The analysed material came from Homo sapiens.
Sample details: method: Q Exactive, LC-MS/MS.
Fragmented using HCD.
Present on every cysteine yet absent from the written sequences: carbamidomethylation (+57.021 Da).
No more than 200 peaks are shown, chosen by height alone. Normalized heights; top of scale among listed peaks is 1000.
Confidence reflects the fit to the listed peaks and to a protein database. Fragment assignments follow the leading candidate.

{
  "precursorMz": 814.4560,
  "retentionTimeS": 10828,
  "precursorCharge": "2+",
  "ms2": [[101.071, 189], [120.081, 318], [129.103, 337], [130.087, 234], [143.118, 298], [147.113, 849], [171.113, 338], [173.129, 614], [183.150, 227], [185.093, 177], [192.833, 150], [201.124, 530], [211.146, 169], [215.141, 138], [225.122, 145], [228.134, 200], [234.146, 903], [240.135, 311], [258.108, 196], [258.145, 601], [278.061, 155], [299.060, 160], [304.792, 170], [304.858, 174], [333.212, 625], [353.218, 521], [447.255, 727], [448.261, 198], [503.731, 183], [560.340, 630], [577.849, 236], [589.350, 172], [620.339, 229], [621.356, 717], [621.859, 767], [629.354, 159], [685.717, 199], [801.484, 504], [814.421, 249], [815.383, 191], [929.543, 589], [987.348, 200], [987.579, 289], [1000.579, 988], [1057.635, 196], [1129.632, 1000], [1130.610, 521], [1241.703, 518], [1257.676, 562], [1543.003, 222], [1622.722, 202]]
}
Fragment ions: y1 +K 147.113, y2 +S 234.146, y3 +V 333.212, y4 +N 447.255, y5 +L 560.340, y7 +QI 801.484, y8 +Q 929.543, y9 +A 1000.579, y10 +E 1129.632, y11 +Q 1257.676, b2 +GL 171.113, b3 +S 258.145, y1-18 129.103, y1-17 130.087, y11-18^2 620.339, b3-18 240.135, b4-18 353.218, a2 143.118, internal LS-28 173.129, internal LS 201.124, internal LN 228.134, internal QE 258.108, Imm-Q 101.071, y4 iso1 448.261
Best match: GLSLQEAQQILNVSK
Confidence: confident, 99%
Elemental formula: C70H122N20O24
Precursor mass error: +2.1 ppm
Bond coverage: 12 of 14
Protein's organism: Homo sapiens
Measured neutral mass: 1626.897 Da